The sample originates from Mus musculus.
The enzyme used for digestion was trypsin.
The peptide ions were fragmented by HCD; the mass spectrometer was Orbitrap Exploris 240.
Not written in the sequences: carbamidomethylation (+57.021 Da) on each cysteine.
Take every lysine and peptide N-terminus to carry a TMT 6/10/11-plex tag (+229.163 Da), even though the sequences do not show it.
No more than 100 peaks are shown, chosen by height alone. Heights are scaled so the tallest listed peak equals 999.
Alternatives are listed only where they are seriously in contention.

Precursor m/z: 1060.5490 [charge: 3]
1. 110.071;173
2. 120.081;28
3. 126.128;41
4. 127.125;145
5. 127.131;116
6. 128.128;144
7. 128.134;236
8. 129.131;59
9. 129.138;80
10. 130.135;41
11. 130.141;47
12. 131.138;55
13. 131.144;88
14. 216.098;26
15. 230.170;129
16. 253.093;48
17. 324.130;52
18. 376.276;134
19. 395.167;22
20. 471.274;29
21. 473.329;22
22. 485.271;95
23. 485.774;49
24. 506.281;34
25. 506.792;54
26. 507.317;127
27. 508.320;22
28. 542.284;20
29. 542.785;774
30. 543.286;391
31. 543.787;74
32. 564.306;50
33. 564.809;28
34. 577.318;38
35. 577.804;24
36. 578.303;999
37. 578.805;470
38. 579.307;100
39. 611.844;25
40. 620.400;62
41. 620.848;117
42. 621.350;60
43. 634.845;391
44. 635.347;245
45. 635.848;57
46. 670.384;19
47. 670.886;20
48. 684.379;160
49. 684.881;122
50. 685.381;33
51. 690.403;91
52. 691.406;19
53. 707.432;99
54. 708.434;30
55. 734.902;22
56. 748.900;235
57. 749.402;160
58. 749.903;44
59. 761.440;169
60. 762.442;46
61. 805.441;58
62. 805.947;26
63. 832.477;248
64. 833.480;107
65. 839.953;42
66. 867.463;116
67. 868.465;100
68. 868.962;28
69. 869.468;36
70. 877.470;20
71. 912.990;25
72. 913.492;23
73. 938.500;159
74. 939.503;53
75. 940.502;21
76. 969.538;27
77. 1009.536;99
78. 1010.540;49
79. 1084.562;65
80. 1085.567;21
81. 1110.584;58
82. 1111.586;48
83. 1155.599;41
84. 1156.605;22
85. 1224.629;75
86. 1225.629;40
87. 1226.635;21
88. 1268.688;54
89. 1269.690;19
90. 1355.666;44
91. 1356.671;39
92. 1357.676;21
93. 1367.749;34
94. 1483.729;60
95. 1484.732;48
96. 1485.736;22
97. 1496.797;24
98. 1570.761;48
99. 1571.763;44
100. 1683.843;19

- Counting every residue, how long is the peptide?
  It has 26 residues.

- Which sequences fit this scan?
  FEALAAHDALVELSGAMNTAACSLMK (secure)

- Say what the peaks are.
  110.071 -> imm H; 120.081 -> imm F; 126.128 -> reporter ion; 127.125 -> reporter ion; 127.131 -> reporter ion; 128.128 -> reporter ion; 128.134 -> reporter ion; 129.131 -> reporter ion; 129.138 -> reporter ion; 130.135 -> reporter ion; 130.141 -> reporter ion; 131.138 -> reporter ion; 131.144 -> reporter ion; 216.098 -> NT internal; 230.170 -> whole tag; 253.093 -> HD internal; 324.130 -> AHD internal; 376.276 -> y1; 395.167 -> AAHD internal; 485.271 -> b7^2; 485.774 -> b7^2 isotope; 506.281 -> b2; 507.317 -> y2; 508.320 -> y2 isotope; 542.785 -> b8^2; 543.286 -> b8^2 isotope; 543.787 -> b8^2 2nd isotope; 577.318 -> b3; 578.303 -> b9^2; 578.805 -> b9^2 isotope; 579.307 -> b9^2 2nd isotope; 620.400 -> y3; 634.845 -> b10^2; 635.347 -> b10^2 isotope; 635.848 -> b10^2 2nd isotope; 684.379 -> b11^2; 684.881 -> b11^2 isotope; 685.381 -> b11^2 2nd isotope; 690.403 -> b4; 691.406 -> b4 isotope; 707.432 -> y4; 708.434 -> y4 isotope; 748.900 -> b12^2; 749.402 -> b12^2 isotope; 749.903 -> b12^2 2nd isotope; 761.440 -> b5; 762.442 -> b5 isotope; 805.441 -> b13^2; 805.947 -> b13^2 isotope; 832.477 -> b6; 833.480 -> b6 isotope; 839.953 -> b14-18^2; 867.463 -> y5; 868.465 -> y5 isotope; 869.468 -> y5 2nd isotope; 877.470 -> b15^2; 912.990 -> b16^2; 913.492 -> b16^2 isotope; 938.500 -> y6; 939.503 -> y6 isotope; 940.502 -> y6 2nd isotope; 969.538 -> b7; 1009.536 -> y7; 1010.540 -> y7 isotope; 1084.562 -> b8; 1085.567 -> b8 isotope; 1110.584 -> y8; 1111.586 -> y8 isotope; 1155.599 -> b9; 1156.605 -> b9 isotope; 1224.629 -> y9; 1225.629 -> y9 isotope; 1226.635 -> y9 2nd isotope; 1268.688 -> b10; 1269.690 -> b10 isotope; 1355.666 -> y10; 1356.671 -> y10 isotope; 1357.676 -> y10 2nd isotope; 1367.749 -> b11; 1483.729 -> y12; 1484.732 -> y12 isotope; 1485.736 -> y12 2nd isotope; 1496.797 -> b12; 1570.761 -> y13; 1571.763 -> y13 isotope; 1683.843 -> y14

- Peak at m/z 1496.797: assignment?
  m/z 1496.797 is b12: the first 12 residues (FEALAAHDALVE), charge 1+.

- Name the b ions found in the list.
  b2, b3, b4, b5, b6, b7, b8, b9, b10, b11, b12, b13, b15 and b16.

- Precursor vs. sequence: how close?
  The deviation from the calculated m/z of 1060.5483 is +0.7 ppm.